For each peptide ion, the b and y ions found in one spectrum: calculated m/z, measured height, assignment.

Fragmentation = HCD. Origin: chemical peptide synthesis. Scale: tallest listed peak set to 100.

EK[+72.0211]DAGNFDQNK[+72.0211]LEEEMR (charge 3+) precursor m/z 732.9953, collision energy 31
<pre>
peak 175.119 I=100 y1
peak 306.159 I=18 y2
peak 330.166 I=32 b2
peak 344.151 I=10 b6++
peak 435.202 I=9 y3
peak 445.193 I=21 b3
peak 516.230 I=6 b4
peak 539.228 I=7 b9++
peak 564.245 I=16 y4
peak 596.249 I=3 b10++
peak 687.294 I=18 b6
peak 693.287 I=84 y5
peak 806.371 I=63 y6
peak 834.363 I=3 b7
peak 841.378 I=3 y13++
peak 1006.487 I=22 y7
peak 1077.448 I=12 b9
peak 1120.530 I=18 y8
</pre>

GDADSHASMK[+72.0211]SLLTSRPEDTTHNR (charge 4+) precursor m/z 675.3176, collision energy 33
<pre>
peak 173.056 I=6 b2
peak 175.119 I=10 y1
peak 213.614 I=1 y3++
peak 244.093 I=2 b3
peak 264.138 I=1 y4++
peak 289.162 I=1 y2
peak 314.662 I=1 y5++
peak 426.221 I=4 y3
peak 476.239 I=3 y12+++
peak 527.268 I=2 y4
peak 536.722 I=3 b10++
peak 563.273 I=2 y9++
peak 580.238 I=4 b11++
peak 583.211 I=4 b6
peak 606.789 I=13 y10++
peak 609.650 I=2 y15+++
peak 628.316 I=17 y5
peak 653.330 I=2 y16+++
peak 654.248 I=9 b7
peak 657.313 I=74 y11++
peak 713.855 I=100 y12++
peak 741.280 I=9 b8
peak 743.343 I=4 y6
peak 751.706 I=3 y19+++
peak 770.397 I=36 y13++
peak 780.717 I=4 y20+++
peak 813.913 I=74 y14++
peak 819.059 I=3 y21+++
peak 842.738 I=5 y22+++
peak 872.320 I=12 b9
peak 913.971 I=8 y15++
peak 969.438 I=11 y8
peak 979.492 I=2 y16++
peak 1023.008 I=7 y17++
peak 1058.526 I=8 y18++
peak 1072.436 I=6 b10
peak 1159.468 I=10 b11
</pre>

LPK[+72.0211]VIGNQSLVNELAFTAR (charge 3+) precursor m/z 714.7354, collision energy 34
<pre>
peak 175.119 I=22 y1
peak 211.144 I=3 b2
peak 246.156 I=5 y2
peak 347.204 I=12 y3
peak 397.742 I=7 b7++
peak 411.260 I=19 b3
peak 461.243 I=2 y8++
peak 461.771 I=10 b8++
peak 494.272 I=33 y4
peak 505.287 I=12 b9++
peak 510.329 I=43 b4
peak 565.309 I=54 y5
peak 623.413 I=33 b5
peak 678.393 I=47 y6
peak 680.434 I=11 b6
peak 732.906 I=7 b13++
peak 794.477 I=16 b7
peak 807.436 I=25 y7
peak 921.479 I=100 y8
peak 1009.568 I=17 b9
peak 1020.547 I=56 y9
peak 1122.652 I=8 b10
peak 1133.631 I=14 y10
peak 1220.663 I=8 y11
</pre>

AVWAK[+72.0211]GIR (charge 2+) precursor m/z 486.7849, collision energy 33
<pre>
peak 171.113 I=14 b2
peak 175.119 I=22 y1
peak 273.174 I=1 y4++
peak 288.203 I=7 y2
peak 308.692 I=1 y5++
peak 345.224 I=20 y3
peak 357.192 I=4 b3
peak 401.732 I=8 y6++
peak 428.229 I=2 b4
peak 545.341 I=41 y4
peak 616.378 I=73 y5
peak 628.345 I=1 b5
peak 802.457 I=100 y6
peak 901.525 I=1 y7
</pre>

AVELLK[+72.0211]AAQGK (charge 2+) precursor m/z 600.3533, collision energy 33
<pre>
peak 147.113 I=51 y1
peak 171.113 I=94 b2
peak 204.134 I=31 y2
peak 300.155 I=71 b3
peak 332.193 I=29 y3
peak 337.695 I=4 y6++
peak 394.237 I=9 y7++
peak 403.230 I=48 y4
peak 413.239 I=26 b4
peak 474.267 I=78 y5
peak 526.324 I=4 b5
peak 674.383 I=100 y6
peak 787.467 I=78 y7
peak 900.551 I=51 y8
peak 996.572 I=5 b9
peak 1029.594 I=58 y9
</pre>

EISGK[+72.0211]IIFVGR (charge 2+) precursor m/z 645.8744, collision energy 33
<pre>
peak 175.119 I=41 y1
peak 232.140 I=17 y2
peak 243.134 I=100 b2
peak 330.166 I=17 b3
peak 331.209 I=13 y3
peak 478.277 I=33 y4
peak 587.304 I=6 b5
peak 591.361 I=36 y5
peak 704.445 I=36 y6
peak 904.561 I=4 y7
peak 961.583 I=7 y8
peak 1048.615 I=21 y9
</pre>

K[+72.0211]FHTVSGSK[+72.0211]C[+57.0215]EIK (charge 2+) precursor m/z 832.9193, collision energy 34
<pre>
peak 147.113 I=71 y1
peak 260.197 I=50 y2
peak 348.192 I=22 b2
peak 389.239 I=12 y3
peak 485.251 I=100 b3
peak 586.298 I=49 b4
peak 685.367 I=29 b5
peak 772.399 I=14 b6
peak 829.420 I=14 b7
peak 893.440 I=14 y7
peak 916.452 I=23 b8
peak 1116.568 I=25 b9
</pre>